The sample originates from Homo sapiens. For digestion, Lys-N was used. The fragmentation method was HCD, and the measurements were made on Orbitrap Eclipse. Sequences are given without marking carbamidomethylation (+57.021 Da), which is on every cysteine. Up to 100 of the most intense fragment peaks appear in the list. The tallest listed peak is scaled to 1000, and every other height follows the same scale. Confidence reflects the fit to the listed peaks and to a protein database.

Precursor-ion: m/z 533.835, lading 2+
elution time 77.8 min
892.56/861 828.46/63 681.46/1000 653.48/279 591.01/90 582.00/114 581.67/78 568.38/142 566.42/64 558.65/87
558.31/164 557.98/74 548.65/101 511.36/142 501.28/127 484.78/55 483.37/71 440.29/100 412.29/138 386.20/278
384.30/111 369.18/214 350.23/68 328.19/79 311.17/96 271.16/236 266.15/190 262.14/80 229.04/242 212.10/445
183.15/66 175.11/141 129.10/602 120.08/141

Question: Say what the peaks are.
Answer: 175.11: y2 +VG; 386.20: y4 +PN; 412.29: b4; 511.36: b5 +V; 568.38: b6 +G; 681.46: b7 +L; 892.56: b9 +PN; 369.18: y4-NH3; 384.30: a4; 483.37: a5; 212.10: internal PN; 311.17: internal PNV

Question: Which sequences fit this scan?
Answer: KIGIVGLPNVG (firm)

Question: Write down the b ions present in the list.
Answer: b4, b5, b6, b7 and b9.

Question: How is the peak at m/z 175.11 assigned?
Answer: The peak at m/z 175.11 is the ion y2, which here means the last 2 residues (VG), charge 1+.

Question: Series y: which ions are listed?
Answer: y2 and y4.